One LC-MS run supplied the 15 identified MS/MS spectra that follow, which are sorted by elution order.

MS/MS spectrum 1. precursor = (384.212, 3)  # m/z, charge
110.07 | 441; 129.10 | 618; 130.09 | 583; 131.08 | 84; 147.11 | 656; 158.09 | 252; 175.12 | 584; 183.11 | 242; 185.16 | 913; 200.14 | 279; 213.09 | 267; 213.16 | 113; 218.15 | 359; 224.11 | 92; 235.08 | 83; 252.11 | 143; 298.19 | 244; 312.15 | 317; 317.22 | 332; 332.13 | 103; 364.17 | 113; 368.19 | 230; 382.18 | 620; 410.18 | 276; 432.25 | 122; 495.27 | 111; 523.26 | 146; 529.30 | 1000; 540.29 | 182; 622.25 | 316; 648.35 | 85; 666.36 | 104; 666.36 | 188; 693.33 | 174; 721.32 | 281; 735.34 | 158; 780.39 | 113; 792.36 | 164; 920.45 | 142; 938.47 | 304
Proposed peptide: VLGTNHPDVAK [very strong, 99%]
Calculated monoisotopic mass: 1149.6142 Da | Share of listed intensity explained: 61% | Bonds covered: 7 of 10
Explained peaks: y1 147.11 | y2 218.15 | y3 317.22 | y4 432.25 | y5 529.30 | y6 666.36 | y9 938.47 | b2 213.16 | y1-H2O 129.10 | y1-NH3 130.09 | y2-H2O 200.14 | y9-H2O 920.45 | a2 185.16 | PD internal 213.09 | NH-CO internal 224.11 | NH internal 252.11 | PDV internal 312.15 | GTNH internal 410.18 | imm H 110.07

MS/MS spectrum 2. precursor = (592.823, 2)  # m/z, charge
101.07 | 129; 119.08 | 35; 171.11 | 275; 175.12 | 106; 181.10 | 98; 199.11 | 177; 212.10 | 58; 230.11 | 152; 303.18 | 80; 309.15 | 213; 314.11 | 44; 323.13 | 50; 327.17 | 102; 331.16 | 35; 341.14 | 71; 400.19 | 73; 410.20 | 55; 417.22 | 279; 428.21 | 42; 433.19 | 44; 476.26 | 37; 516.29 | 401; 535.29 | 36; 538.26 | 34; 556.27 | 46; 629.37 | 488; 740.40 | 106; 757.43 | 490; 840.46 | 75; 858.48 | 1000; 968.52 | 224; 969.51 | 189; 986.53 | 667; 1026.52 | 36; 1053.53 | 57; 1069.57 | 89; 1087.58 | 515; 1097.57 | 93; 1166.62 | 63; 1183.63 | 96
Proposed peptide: PTAGLAGTGVQGR [strong, 85%]
Calculated monoisotopic mass: 1183.6309 Da | Share of listed intensity explained: 66% | Bonds covered: 5 of 12
Explained peaks: y1 175.12 | y5 516.29 | y9 858.48 | y11 986.53 | y12 1087.58 | b2 199.11 | b4 327.17 | y9-H2O 840.46 | y11-H2O 968.52 | y11-NH3 969.51 | y12-H2O 1069.57 | y12-H2O 2+ 535.29 | b2-H2O 181.10 | b4-H2O 309.15 | a2 171.11 | TAG-H2O internal 212.10 | TAG internal 230.11 | imm Q 101.07

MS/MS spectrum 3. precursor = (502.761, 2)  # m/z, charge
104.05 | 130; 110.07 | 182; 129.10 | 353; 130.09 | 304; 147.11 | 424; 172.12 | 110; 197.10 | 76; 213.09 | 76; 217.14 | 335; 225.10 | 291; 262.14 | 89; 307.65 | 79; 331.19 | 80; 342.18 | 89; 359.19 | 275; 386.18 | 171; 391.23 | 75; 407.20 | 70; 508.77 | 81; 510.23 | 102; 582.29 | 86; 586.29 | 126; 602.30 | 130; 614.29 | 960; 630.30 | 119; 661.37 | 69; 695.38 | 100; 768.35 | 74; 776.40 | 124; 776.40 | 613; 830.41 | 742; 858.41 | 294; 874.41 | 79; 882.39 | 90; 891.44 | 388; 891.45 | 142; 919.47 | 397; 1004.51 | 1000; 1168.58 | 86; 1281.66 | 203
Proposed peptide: LDDRNPFK [very strong, 99%]
Calculated monoisotopic mass: 1003.5087 Da | Share of listed intensity explained: 58% | Bonds covered: 4 of 7
Explained peaks: y1 147.11 | y3 391.23 | y5 661.37 | y5 2+ 331.19 | y6 776.40 | b5 614.29 | b5 2+ 307.65 | b7 858.41 | y1-H2O 129.10 | y1-NH3 130.09 | y7-NH3 874.41 | a5 586.29 | a7 830.41 | prec 1004.51 | DRN internal 386.18

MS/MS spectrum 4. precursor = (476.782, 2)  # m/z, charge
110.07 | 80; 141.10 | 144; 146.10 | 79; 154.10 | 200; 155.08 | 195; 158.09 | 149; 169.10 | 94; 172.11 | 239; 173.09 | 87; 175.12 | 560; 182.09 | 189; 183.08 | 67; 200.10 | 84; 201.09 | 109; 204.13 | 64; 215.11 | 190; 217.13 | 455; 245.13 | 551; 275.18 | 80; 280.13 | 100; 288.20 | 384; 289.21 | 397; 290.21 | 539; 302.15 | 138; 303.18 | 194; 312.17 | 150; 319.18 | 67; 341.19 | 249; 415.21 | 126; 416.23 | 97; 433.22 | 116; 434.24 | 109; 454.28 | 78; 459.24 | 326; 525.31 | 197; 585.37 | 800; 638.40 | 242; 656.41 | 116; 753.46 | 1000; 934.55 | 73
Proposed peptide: QAPAPTVIR [very strong, 99%]
Calculated monoisotopic mass: 951.5502 Da | Share of listed intensity explained: 46% | Bonds covered: 5 of 8
Explained peaks: y1 175.12 | y2 288.20 | y5 585.37 | y6 656.41 | y7 753.46 | b2 200.10 | y1-NH3 158.09 | y6-H2O 638.40 | b2-H2O 182.09 | b2-NH3 183.08 | b3-NH3 280.13 | a2 172.11 | AP-CO internal 141.10 | AP internal 169.10

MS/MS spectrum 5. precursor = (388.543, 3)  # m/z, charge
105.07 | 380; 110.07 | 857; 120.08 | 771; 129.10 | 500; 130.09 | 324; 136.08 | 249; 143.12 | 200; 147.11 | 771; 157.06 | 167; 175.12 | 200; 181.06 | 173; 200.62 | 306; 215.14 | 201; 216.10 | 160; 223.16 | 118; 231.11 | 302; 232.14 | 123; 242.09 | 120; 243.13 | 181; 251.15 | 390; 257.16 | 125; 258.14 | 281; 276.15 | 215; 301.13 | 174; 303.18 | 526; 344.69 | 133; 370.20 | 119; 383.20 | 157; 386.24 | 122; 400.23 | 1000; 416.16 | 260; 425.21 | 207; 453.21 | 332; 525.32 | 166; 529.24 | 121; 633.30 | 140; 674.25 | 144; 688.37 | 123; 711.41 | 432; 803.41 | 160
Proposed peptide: SDLHPTLPAGR [very strong, 99%]
Calculated monoisotopic mass: 1162.6095 Da | Share of listed intensity explained: 39% | Bonds covered: 6 of 10
Explained peaks: y1 175.12 | y2 232.14 | y3 303.18 | y4 400.23 | y4 2+ 200.62 | y5 2+ 257.16 | y7 711.41 | b4 453.21 | y4-NH3 383.20 | b6-H2O 633.30 | a4 425.21 | imm H 110.07

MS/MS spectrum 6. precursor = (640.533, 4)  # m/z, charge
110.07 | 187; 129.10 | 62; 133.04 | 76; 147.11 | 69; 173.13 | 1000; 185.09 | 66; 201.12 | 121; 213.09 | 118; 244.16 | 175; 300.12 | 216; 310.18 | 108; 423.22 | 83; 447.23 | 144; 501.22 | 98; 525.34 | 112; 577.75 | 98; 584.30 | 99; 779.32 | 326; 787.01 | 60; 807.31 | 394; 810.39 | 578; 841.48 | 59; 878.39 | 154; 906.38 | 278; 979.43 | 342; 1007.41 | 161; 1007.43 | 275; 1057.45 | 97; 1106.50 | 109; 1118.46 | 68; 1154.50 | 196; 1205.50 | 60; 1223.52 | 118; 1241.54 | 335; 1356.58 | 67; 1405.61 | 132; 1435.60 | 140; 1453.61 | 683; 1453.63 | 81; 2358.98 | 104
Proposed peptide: SISDGHSWHVPDSPSC(+57.02)PEHHYK [very strong, 99%]
Calculated monoisotopic mass: 2558.1033 Da | Share of listed intensity explained: 73% | Bonds covered: 12 of 21
Explained peaks: y1 147.11 | y2 310.18 | y3 447.23 | y4 584.30 | y6 810.39 | y8 1057.45 | y9 1154.50 | y9 2+ 577.75 | y10 1241.54 | y11 1356.58 | y12 1453.61 | y20 2358.98 | y20 3+ 787.01 | b2 201.12 | b9 1007.43 | b10 1106.50 | b13 1405.61 | y1-H2O 129.10 | y10-H2O 1223.52 | y12-H2O 1435.60 | a2 173.13 | a9 979.43 | SP internal 185.09 | PD internal 213.09 | PDS internal 300.12 | imm H 110.07 | imm C(cam) 133.04

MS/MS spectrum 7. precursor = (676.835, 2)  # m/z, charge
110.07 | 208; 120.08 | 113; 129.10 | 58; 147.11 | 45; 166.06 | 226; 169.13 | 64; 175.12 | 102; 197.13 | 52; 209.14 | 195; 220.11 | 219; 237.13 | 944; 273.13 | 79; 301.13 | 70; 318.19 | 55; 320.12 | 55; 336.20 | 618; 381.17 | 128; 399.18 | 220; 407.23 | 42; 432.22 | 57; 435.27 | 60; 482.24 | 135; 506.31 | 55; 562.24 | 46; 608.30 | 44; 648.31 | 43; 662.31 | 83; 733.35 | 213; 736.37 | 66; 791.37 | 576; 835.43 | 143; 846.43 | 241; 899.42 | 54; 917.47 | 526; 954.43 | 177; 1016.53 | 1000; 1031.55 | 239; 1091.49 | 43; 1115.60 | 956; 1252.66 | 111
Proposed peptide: GPLWNHEDVSAK [strong, 90%]
Calculated monoisotopic mass: 1351.6521 Da | Share of listed intensity explained: 5% | Bonds covered: 3 of 11
Explained peaks: y1 147.11 | y6 648.31 | y8 899.42 | y1-H2O 129.10 | imm H 110.07

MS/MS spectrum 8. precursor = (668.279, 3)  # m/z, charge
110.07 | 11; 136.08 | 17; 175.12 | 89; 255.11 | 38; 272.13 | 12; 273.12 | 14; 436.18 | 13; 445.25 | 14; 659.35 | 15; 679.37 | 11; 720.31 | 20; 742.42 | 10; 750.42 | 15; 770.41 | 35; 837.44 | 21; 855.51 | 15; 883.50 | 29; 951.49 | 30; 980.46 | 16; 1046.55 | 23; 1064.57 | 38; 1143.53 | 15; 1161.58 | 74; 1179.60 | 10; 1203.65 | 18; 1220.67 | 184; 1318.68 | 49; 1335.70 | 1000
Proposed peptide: QM(+15.99)GTEC(+57.02)HYFIC(+57.02)DVGNR [strong, 90%]
Calculated monoisotopic mass: 2001.8132 Da | Share of listed intensity explained: 11% | Bonds covered: 5 of 15
Explained peaks: y1 175.12 | y4 445.25 | y6 720.31 | y8 980.46 | y9 1143.53 | y2-NH3 272.13 | imm H 110.07 | imm Y 136.08

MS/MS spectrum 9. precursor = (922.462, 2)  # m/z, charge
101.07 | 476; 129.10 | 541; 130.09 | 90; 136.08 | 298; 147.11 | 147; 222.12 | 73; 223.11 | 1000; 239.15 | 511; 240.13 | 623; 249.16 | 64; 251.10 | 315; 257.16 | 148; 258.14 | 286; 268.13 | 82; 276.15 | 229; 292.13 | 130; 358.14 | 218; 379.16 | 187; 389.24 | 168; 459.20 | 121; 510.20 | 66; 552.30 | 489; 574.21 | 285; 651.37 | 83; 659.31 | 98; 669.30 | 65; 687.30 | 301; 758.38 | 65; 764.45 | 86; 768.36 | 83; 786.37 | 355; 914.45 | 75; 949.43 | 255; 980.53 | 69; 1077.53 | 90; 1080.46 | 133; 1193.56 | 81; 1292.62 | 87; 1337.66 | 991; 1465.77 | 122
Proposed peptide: SYQKPMETDLVYIEK [very strong, 99%]
Calculated monoisotopic mass: 1842.9074 Da | Share of listed intensity explained: 72% | Bonds covered: 10 of 14
Explained peaks: y1 147.11 | y2 276.15 | y3 389.24 | y4 552.30 | y5 651.37 | y6 764.45 | y8 980.53 | y11 1337.66 | y12 1465.77 | b2 251.10 | b3 379.16 | b9 1080.46 | b11 1292.62 | y1-H2O 129.10 | y1-NH3 130.09 | y2-H2O 258.14 | a2 223.11 | QK internal 257.16 | YQ internal 292.13 | PME internal 358.14 | PMETD internal 574.21 | PMETDL internal 687.30 | imm Q 101.07 | imm Y 136.08

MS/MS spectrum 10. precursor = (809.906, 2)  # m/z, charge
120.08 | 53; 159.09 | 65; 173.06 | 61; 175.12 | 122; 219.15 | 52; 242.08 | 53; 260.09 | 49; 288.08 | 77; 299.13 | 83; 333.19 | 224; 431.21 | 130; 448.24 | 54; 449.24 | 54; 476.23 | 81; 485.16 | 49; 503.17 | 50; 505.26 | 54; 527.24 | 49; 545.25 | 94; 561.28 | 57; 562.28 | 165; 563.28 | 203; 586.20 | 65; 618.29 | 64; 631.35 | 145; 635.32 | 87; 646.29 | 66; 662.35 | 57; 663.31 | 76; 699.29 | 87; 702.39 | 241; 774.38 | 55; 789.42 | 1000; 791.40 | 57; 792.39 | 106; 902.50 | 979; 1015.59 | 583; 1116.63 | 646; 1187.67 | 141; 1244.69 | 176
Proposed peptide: GDDSGATLLSANQTLR [very strong, 99%]
Calculated monoisotopic mass: 1617.7958 Da | Share of listed intensity explained: 69% | Bonds covered: 11 of 15
Explained peaks: y1 175.12 | y5 631.35 | y6 702.39 | y7 789.42 | y8 902.50 | y9 1015.59 | y10 1116.63 | y11 1187.67 | y12 1244.69 | b2 173.06 | b3 288.08 | b6 503.17 | b6-H2O 485.16 | b7-H2O 586.20 | b8-H2O 699.29 | a3 260.09

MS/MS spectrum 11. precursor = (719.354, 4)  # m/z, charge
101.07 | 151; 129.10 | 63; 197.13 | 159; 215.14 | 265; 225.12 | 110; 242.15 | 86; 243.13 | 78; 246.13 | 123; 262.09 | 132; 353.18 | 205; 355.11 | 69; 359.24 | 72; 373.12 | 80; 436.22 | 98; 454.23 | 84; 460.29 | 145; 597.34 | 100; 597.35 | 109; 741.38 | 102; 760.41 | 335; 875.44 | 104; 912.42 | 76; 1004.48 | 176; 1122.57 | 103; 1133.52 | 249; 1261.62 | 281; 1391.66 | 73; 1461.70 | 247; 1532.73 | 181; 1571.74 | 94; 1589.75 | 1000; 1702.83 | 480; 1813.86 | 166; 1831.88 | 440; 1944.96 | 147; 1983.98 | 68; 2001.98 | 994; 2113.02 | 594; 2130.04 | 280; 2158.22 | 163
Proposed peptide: ELQTC(+57.02)LQGLELGAAEKEEDYHTALR [very strong, 99%]
Calculated monoisotopic mass: 2873.3865 Da | Share of listed intensity explained: 87% | Bonds covered: 17 of 24
Explained peaks: y3 359.24 | y4 460.29 | y5 597.35 | y6 760.41 | y7 875.44 | y8 1004.48 | y9 1133.52 | y10 1261.62 | y12 1461.70 | y13 1532.73 | y14 1589.75 | y15 1702.83 | y16 1831.88 | y17 1944.96 | y18 2001.98 | y19 2130.04 | b2 243.13 | y14-H2O 1571.74 | y16-H2O 1813.86 | y18-H2O 1983.98 | y19-NH3 2113.02 | b2-H2O 225.12 | b3-H2O 353.18 | b4-H2O 454.23 | b8-H2O 912.42 | a2 215.14 | LQ internal 242.15 | TC(+57.02) internal 262.09 | imm Q 101.07

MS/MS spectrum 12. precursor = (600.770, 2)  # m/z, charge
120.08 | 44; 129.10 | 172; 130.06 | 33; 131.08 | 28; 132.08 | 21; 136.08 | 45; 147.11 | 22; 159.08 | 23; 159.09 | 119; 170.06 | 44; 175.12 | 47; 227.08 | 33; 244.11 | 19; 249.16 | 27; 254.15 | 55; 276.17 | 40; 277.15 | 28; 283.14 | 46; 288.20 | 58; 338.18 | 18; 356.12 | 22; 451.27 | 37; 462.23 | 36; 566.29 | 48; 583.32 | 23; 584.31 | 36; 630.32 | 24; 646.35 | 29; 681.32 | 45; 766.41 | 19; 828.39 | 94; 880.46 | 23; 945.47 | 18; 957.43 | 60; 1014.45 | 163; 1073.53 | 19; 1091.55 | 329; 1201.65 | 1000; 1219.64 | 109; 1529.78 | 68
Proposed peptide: WGEFDDLYR [very strong, 99%]
Calculated monoisotopic mass: 1199.5247 Da | Share of listed intensity explained: 24% | Bonds covered: 8 of 8
Explained peaks: y1 175.12 | y2 338.18 | y3 451.27 | y4 566.29 | y5 681.32 | y6 828.39 | y7 957.43 | y8 1014.45 | b2 244.11 | imm F 120.08 | imm Y 136.08 | imm W 159.09

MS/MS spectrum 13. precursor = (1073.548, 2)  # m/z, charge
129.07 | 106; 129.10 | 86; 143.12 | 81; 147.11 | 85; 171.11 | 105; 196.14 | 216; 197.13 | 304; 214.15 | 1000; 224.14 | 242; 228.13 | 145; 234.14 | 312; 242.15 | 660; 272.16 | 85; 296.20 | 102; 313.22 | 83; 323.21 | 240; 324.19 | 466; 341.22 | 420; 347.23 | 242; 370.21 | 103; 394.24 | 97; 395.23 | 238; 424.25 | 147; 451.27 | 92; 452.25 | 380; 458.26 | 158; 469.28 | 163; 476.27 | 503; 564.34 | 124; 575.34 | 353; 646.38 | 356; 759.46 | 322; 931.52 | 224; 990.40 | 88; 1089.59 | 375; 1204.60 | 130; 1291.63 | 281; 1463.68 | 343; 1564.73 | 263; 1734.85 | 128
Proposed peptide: QIVAGLTGDSDGTGDLAVELSK [very strong, 99%]
Calculated monoisotopic mass: 2145.0801 Da | Share of listed intensity explained: 90% | Bonds covered: 17 of 21
Explained peaks: y1 147.11 | y2 234.14 | y3 347.23 | y4 476.27 | y5 575.34 | y6 646.38 | y7 759.46 | y9 931.52 | y11 1089.59 | y12 1204.60 | y13 1291.63 | y15 1463.68 | y16 1564.73 | y18 1734.85 | b2 242.15 | b3 341.22 | b5 469.28 | y1-H2O 129.10 | y4-H2O 458.26 | b2-H2O 224.14 | b3-H2O 323.21 | b3-NH3 324.19 | b4-H2O 394.24 | b4-NH3 395.23 | b5-H2O 451.27 | b5-NH3 452.25 | b6-H2O 564.34 | a2 214.15 | a3 313.22 | AG internal 129.07 | VA-CO internal 143.12 | VA internal 171.11 | VAG internal 228.13 | GLT internal 272.16

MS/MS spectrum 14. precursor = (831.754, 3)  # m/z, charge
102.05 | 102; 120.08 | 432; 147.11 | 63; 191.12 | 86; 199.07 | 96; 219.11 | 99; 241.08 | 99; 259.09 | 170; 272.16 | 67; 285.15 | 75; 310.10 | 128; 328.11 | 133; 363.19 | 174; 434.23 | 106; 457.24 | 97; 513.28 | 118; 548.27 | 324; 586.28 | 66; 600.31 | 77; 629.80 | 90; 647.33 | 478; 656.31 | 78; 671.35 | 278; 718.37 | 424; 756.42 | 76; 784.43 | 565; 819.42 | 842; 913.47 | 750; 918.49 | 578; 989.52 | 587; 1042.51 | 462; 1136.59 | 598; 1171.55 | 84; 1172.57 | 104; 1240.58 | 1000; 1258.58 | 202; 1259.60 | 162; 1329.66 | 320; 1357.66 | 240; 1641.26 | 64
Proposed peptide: DRIQSALEEESVFAVTAVNASEK [very strong, 99%]
Calculated monoisotopic mass: 2492.2395 Da | Share of listed intensity explained: 90% | Bonds covered: 18 of 22
Explained peaks: y1 147.11 | y3 363.19 | y4 434.23 | y5 548.27 | y6 647.33 | y7 718.37 | y8 819.42 | y9 918.49 | y10 989.52 | y11 1136.59 | b4 513.28 | b5 600.31 | b6 671.35 | b7 784.43 | b8 913.47 | b8 2+ 457.24 | b9 1042.51 | b10 1171.55 | b10 2+ 586.28 | b11 2+ 629.80 | b12 1357.66 | b11-H2O 1240.58 | a12 1329.66 | FA-CO internal 191.12 | FA internal 219.11 | EE-H2O internal 241.08 | EE internal 259.09 | SAL internal 272.16 | AVN internal 285.15 | imm E 102.05 | imm F 120.08

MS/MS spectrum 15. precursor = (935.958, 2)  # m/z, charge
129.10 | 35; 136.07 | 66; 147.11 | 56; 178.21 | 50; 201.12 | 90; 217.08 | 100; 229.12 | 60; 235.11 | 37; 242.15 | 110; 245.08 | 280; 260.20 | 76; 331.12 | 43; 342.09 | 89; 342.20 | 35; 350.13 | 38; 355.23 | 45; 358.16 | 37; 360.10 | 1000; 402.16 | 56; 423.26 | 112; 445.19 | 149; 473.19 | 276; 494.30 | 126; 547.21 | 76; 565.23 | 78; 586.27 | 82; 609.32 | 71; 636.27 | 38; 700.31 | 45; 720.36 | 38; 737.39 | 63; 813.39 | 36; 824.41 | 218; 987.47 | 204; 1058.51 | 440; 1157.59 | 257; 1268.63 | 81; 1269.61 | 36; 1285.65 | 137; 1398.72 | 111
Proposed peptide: DEDILQVAYSQDAYLK [very strong, 99%]
Calculated monoisotopic mass: 1869.8996 Da | Share of listed intensity explained: 93% | Bonds covered: 14 of 15
Explained peaks: y1 147.11 | y2 260.20 | y3 423.26 | y4 494.30 | y5 609.32 | y6 737.39 | y7 824.41 | y8 987.47 | y9 1058.51 | y10 1157.59 | y11 1285.65 | y12 1398.72 | b2 245.08 | b3 360.10 | b4 473.19 | b5 586.27 | b7 813.39 | y1-H2O 129.10 | y6-NH3 720.36 | y11-NH3 1268.63 | b3-H2O 342.09 | a2 217.08 | a4 445.19 | DI-CO internal 201.12 | DI internal 229.12 | AY internal 235.11 | LQ internal 242.15 | SQD internal 331.12 | DIL internal 342.20 | DAY internal 350.13 | ILQ internal 355.23 | EDI internal 358.16 | SQDA internal 402.16 | imm Y 136.07

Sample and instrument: Sample details: material: cells. Peptides were generated by digestion with trypsin. The spectra were recorded on Orbitrap Fusion Lumos.